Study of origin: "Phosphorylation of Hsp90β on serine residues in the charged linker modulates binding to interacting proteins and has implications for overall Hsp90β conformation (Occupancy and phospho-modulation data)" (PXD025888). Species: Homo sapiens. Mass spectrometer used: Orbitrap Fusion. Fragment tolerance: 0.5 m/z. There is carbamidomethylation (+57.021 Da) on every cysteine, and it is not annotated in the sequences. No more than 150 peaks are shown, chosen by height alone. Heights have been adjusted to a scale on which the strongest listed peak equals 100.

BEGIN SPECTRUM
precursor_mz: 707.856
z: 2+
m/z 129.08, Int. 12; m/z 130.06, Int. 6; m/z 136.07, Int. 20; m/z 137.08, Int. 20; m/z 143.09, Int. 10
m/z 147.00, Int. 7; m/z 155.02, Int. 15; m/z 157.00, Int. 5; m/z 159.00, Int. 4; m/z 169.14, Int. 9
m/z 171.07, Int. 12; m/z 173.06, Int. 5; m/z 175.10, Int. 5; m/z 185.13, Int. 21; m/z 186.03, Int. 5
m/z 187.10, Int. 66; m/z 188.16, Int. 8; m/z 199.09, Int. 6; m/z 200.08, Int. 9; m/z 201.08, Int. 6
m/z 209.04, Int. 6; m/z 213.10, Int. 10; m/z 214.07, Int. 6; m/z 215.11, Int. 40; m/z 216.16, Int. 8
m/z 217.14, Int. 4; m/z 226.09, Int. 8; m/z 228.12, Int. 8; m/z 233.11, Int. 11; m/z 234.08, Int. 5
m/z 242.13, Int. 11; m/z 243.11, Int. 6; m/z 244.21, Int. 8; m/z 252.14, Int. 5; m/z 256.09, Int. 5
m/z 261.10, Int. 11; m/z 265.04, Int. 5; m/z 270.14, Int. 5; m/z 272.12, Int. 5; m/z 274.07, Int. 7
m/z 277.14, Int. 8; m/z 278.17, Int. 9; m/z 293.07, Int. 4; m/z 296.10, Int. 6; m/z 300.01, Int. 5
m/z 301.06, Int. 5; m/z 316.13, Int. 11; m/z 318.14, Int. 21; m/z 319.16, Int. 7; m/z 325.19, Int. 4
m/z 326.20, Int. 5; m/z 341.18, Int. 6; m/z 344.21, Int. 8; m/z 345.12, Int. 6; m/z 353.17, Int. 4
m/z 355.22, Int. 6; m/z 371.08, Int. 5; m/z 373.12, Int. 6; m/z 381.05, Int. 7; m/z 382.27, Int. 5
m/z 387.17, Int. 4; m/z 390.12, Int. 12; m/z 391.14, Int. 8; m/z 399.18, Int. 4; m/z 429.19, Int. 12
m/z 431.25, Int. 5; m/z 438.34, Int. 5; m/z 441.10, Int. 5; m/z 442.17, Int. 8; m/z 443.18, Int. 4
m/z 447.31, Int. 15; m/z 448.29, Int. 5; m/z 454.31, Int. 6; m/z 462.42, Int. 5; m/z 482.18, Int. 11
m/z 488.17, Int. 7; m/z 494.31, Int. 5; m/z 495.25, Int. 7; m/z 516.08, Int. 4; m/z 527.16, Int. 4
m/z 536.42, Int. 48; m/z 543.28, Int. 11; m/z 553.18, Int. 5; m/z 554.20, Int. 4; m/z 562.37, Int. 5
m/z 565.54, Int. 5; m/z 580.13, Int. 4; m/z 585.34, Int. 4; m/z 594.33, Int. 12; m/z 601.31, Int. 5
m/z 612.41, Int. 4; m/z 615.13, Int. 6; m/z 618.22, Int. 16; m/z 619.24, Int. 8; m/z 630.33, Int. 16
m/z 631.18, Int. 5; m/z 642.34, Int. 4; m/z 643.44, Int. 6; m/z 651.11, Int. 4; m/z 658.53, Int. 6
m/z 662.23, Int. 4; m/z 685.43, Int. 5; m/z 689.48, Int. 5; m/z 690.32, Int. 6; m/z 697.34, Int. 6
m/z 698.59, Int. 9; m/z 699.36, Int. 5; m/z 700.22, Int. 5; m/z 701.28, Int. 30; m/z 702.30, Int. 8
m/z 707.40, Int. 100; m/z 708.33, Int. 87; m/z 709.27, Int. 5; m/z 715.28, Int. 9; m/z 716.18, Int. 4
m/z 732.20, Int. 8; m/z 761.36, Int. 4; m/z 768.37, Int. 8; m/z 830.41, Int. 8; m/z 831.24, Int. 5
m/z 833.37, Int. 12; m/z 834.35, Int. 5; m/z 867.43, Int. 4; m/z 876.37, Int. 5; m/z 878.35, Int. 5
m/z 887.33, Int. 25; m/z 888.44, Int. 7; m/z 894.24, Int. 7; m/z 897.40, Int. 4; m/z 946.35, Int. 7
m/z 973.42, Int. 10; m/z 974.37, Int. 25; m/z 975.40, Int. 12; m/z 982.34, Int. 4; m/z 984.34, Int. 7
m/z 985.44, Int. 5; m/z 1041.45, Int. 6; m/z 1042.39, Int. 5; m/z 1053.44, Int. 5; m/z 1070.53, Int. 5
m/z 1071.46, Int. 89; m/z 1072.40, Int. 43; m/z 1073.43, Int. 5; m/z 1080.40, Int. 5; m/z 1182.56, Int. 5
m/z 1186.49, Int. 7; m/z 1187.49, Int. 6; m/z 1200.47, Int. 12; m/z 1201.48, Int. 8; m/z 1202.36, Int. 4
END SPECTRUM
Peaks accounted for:
y1: 185.13
a2: 187.10
b2: 215.11
y2: 242.13
a3: 316.13
b3: 344.21
y3: 355.22
b4: 441.10
y4: 442.17
y11^2+: 536.42
y5: 543.28
y6: 630.33
y6 isotope: 631.18
y7: 701.28
y7 isotope: 702.30
y8: 830.41
y8 isotope: 831.24
y9: 887.33
y9 isotope: 888.44
b10: 973.42
y10: 974.37
y10 isotope: 975.40
y11-H2O: 1053.44
y11: 1071.46
y11 isotope: 1072.40
y12-H2O: 1182.56
y12: 1200.47
y12 isotope: 1201.48
Best candidate: TLEPSGEASTSLGR(+10), 0.99
PTMs: a heavy SILAC label on R14
Elemental formula: C51[13C]6H97N13[15N]4O24
Calculated mass: 1413.6975 Da
Intensity explained: 35%
From protein: BLOC-2 complex member HPS6 (HPS6, Q86YV9)
Organism: Homo sapiens
Observed mass: 1413.697 Da